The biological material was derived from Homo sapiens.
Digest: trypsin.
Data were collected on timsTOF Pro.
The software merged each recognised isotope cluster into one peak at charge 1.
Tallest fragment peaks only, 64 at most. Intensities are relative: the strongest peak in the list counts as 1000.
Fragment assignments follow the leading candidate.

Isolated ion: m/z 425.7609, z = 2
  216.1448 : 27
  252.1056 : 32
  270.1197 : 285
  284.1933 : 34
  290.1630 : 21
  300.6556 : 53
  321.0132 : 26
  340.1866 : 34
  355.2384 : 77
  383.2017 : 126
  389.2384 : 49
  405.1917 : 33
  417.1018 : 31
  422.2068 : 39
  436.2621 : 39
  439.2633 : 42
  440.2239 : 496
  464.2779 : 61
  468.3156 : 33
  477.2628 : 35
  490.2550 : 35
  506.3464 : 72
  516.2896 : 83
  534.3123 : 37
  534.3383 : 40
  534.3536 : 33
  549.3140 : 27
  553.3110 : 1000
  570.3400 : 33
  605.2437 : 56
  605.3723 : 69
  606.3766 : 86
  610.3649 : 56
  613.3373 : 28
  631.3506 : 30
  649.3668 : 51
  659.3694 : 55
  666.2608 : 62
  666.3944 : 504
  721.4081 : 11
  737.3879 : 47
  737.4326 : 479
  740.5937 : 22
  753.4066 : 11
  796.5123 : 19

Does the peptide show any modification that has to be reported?
No.

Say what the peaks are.
270.1197 y2 +HN; 383.2017 y3 +I; 440.2239 y4 +G; 553.3110 y5 +L; 666.3944 y6 +I; 737.4326 y7 +A; 468.3156 b5; 649.3668 y6-NH3

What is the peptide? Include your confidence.
LAILGIHN
Chance of being right: 99%
Other candidates: none in contention

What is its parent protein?
Alpha-actinin-1 (ACTN1, P12814), residues 566 to 573.

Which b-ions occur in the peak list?
b5.